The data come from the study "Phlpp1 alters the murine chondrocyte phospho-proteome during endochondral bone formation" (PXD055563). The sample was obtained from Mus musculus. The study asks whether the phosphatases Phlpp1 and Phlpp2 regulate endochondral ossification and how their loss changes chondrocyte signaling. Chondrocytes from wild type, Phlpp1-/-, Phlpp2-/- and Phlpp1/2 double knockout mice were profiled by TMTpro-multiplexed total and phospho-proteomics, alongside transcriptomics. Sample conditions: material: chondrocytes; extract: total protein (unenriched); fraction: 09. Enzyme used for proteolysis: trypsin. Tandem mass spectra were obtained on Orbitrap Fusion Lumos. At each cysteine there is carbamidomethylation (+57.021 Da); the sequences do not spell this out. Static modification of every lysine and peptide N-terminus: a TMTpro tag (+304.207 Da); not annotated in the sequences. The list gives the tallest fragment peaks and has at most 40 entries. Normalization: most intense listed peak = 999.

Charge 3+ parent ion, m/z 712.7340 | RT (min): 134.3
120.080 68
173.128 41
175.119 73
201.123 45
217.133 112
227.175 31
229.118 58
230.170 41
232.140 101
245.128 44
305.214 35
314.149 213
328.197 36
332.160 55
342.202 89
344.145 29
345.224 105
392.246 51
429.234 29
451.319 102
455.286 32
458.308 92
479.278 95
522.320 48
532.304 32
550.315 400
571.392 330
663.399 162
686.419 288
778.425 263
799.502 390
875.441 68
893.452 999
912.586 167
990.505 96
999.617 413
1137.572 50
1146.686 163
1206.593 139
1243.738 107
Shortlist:
1. SSALDDPFSILDLLLGR - confident
Formula: C90[13C]7H159N21[15N]2O30 | Explained intensity: 97% | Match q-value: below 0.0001 | Protein's organism: Mus musculus | Precursor neutral mass: 2135.180 Da | Residues the ladder does not order: none
Annotation: y1 (175.119) | y2 (232.140) | y3 (345.224) | y4 (458.308) | y5 (571.392) | y6 (686.419) | y7 (799.502) | y8 (912.586) | y9 (999.617) | y10 (1146.686) | y11 (1243.738) | b1 (392.246) | b2 (479.278) | b3 (550.315) | b4 (663.399) | b5 (778.425) | b6 (893.452) | b7 (990.505) | b8 (1137.572) | y3-NH3 (328.197) | b3-H2O (532.304) | b6-H2O (875.441) | b9-H2O (1206.593) | a3 (522.320) | int. SI-CO (173.128) | int. SI (201.123) | int. PF-CO (217.133) | int. IL (227.175) | int. LD (229.118) | int. PF (245.128) | int. PFS-H2O (314.149) | int. PFS (332.160) | int. ILD (342.202) | int. LDD (344.145) | int. SILD (429.234) | int. ILDL (455.286) | imm F (120.080) | tag ion (305.214)